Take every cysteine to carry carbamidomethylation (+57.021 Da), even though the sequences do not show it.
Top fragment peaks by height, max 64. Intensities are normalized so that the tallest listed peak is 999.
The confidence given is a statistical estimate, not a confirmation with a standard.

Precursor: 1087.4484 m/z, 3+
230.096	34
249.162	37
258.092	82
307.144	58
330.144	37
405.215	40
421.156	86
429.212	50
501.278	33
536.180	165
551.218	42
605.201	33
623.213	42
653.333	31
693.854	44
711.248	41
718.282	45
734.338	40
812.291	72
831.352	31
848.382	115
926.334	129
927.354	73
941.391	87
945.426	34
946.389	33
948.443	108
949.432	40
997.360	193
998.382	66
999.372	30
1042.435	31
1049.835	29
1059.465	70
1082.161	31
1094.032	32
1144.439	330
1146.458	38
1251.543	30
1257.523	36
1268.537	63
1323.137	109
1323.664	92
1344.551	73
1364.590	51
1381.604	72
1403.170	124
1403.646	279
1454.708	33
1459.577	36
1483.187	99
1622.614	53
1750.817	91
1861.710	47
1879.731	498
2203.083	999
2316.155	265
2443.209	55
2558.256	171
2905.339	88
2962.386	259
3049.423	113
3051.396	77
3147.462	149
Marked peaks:
y2 +CK	307.144
y4 +DE	551.218
y5 +C	711.248
y6 +T	812.291
y7 +N	926.334
y8 +A	997.360
y9 +F	1144.439
y10 +L	1257.523
y11 +S	1344.551
y12 +D	1459.577
y13 +Y	1622.614
y15 +PC	1879.731
b3 +YIQ	405.215
b6 +AEE	734.338
b7 +N	848.382
b8 +P	945.426
b10 +YC	1268.537
b11 +I	1381.604
y15-H2O	1861.710
b7-NH3	831.352
b11-NH3	1364.590
a2	249.162
int(PYC)	421.156
int(PCYD)	536.180
int(PCYDS)	623.213
Proposed peptide: YIQAEENPYCIPCYDSLFANTCDECK
Posterior probability: 0.99
PTMs: only the fixed ones | Formula: C139H202N34O49S4 | Calculated mass: 3259.3243 Da | Mass error: -0.3 ppm | Protein match: Four and a half LIM domains protein 3 (fhl3a, E7EZP9) | Taxon: Danio rerio | Neutral mass: 3259.323 Da

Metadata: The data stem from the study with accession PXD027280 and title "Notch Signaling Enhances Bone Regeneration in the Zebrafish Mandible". The origin of the sample is Danio rerio. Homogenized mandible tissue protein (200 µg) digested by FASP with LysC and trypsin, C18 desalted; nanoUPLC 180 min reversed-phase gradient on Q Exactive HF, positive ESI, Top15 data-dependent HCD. Conditions of this sample: material: regenerating mandible tissue. The digest was prepared with trypsin. Instrument of acquisition: Q Exactive HF. Where isotope peaks gave a fragment's charge, it was converted to its singly charged m/z.